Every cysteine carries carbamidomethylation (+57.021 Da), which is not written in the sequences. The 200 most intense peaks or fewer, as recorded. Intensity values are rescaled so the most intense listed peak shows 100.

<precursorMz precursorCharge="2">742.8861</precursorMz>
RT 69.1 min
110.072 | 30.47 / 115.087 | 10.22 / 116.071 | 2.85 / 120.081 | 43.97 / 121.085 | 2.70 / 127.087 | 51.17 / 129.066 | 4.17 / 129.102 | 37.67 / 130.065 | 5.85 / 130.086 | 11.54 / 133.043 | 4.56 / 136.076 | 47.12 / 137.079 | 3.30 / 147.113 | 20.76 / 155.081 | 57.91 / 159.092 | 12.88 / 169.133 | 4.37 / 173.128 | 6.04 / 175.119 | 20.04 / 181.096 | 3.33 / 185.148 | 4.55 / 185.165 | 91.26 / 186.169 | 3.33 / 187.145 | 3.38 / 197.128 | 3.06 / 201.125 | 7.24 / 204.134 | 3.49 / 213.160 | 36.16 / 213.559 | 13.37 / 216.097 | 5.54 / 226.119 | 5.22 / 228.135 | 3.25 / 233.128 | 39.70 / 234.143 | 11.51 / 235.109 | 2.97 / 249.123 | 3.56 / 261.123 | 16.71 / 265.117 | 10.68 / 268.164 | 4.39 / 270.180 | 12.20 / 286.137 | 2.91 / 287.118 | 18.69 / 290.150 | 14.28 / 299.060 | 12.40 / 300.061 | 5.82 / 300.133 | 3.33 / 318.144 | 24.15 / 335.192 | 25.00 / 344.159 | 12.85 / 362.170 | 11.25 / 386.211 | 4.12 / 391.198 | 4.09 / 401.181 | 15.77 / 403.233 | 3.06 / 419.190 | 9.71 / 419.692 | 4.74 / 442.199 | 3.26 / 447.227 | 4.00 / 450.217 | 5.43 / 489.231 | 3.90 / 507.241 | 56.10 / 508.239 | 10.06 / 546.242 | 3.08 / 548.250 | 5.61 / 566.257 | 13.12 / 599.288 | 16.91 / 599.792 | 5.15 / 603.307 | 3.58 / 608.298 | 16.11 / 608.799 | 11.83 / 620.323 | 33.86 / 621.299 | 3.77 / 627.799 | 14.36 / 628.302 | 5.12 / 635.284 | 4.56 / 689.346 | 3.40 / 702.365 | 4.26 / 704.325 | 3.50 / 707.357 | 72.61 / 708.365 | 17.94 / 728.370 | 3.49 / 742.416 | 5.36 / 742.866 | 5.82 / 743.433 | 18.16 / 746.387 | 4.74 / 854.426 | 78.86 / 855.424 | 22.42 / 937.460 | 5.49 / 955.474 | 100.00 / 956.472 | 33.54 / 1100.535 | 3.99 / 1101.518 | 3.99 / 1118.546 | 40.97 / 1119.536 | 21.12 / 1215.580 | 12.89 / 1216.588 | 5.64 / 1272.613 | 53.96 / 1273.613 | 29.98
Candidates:
1) VLGPYTFSIGDTSK (confidence 99%)
Calculated monoisotopic mass: 1483.7559 Da | Error: +1.2 ppm | Share of listed intensity explained: 79% | Taxon: Dreissena polymorpha | Order not fixed by the main ion series: V1-L2
Peak labels: 147.113 -> y1, 234.143 -> y2, 335.192 -> y3, 450.217 -> y4, 507.241 -> y5, 620.323 -> y6, 707.357 -> y7, 854.426 -> y8, 955.474 -> y9, 1118.546 -> y10, 1215.580 -> y11, 608.298 -> y11 2+, 1272.613 -> y12, 213.160 -> b2, 270.180 -> b3, 129.102 -> y1-H2O, 130.086 -> y1-NH3, 489.231 -> y5-H2O, 689.346 -> y7-H2O, 937.460 -> y9-H2O, 1100.535 -> y10-H2O, 1101.518 -> y10-NH3, 599.288 -> y11-H2O 2+, 627.799 -> y12-H2O 2+, 185.165 -> a2, 127.087 -> int GP-CO, 155.081 -> int GP, 173.128 -> int SI-CO, 201.125 -> int SI, 233.128 -> int PY-CO, 235.109 -> int FS, 249.123 -> int TF, 261.123 -> int PY, 265.117 -> int YT, 268.164 -> int LGP, 286.137 -> int IGD, 318.144 -> int GPY, 344.159 -> int PYT-H2O, 362.170 -> int PYT, 419.190 -> int GPYT, 120.081 -> imm F, 136.076 -> imm Y, 121.085 -> imm F M+1, 137.079 -> imm Y M+1, 186.169 -> a2 M+1, 508.239 -> y5 M+1, 599.792 -> y11-H2O 2+ M+1, 608.799 -> y11 2+ M+1, 628.302 -> y12-H2O 2+ M+1, 708.365 -> y7 M+1, 855.424 -> y8 M+1, 956.472 -> y9 M+1, 1216.588 -> y11 M+1, 1273.613 -> y12 M+1

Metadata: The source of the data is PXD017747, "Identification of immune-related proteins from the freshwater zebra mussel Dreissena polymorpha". The specimen is from Dreissena polymorpha. The digestion used trypsin. The instrument used was Q Exactive HF.